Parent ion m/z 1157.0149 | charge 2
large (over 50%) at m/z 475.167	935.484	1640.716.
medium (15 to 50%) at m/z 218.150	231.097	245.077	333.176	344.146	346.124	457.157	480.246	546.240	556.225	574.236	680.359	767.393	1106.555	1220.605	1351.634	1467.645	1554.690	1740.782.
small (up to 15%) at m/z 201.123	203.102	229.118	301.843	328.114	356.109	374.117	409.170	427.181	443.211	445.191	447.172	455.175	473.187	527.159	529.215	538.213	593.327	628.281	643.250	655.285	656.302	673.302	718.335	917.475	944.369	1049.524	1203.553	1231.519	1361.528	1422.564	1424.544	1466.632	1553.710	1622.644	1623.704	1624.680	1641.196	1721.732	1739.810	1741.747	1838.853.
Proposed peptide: TEDEVVSSDMNGNPASSIFDAK (very strong, 99%)
Chemical formula: C95H149N25O40S
Calculated mass: 2312.0114 Da
Matched intensity: 73%
Bonds covered: 15 of 21
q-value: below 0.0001
Source protein: Glyceraldehyde-3-phosphate dehydrogenase (GPD, Q8WZN0)
Residues: 276-297
Neutral mass: 2312.015 Da
Peptide ends: one end was not made by the enzyme
Order not fixed by the main ion series: T1-E2, S7-D9, M10-N11, P14-A15, A21-K22
Identified fragments: 201.12 (y2-NH3), 203.10 (a2), 218.15 (y2), 229.12 (int. EV), 231.10 (b2), 245.08 (int. ED), 328.11 (b3-H2O), 333.18 (y3), 344.15 (int. DEV), 346.12 (b3), 356.11 (int. EDE-H2O), 374.12 (int. EDE), 443.21 (int. DEVV), 447.17 (a4), 457.16 (b4-H2O), 473.19 (int. EDEV), 475.17 (b4), 480.25 (y4), 546.24 (a5), 556.23 (b5-H2O), 574.24 (b5), 593.33 (y5), 655.29 (b6-H2O), 673.30 (b6), 680.36 (y6), 767.39 (y7), 917.48 (y9-H2O), 935.48 (y9), 1049.52 (y10), 1106.56 (y11), 1203.55 (y12-NH3), 1351.63 (y13), 1361.53 (b13-NH3), 1623.70 (y16-NH3), 1640.72 (y16), 1838.85 (y18)

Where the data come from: The material is from Sordaria macrospora. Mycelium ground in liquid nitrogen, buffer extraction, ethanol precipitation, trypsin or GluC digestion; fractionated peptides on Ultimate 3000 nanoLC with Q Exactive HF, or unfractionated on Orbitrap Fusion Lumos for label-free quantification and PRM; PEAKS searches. The sample: strain: R19027 (wild type); genotype: wild type; genome: PRJNA391581; material: mycelium; time: 7 days; medium: BMM liquid medium; method: trypsin digestion, pH 8. Digested with trypsin.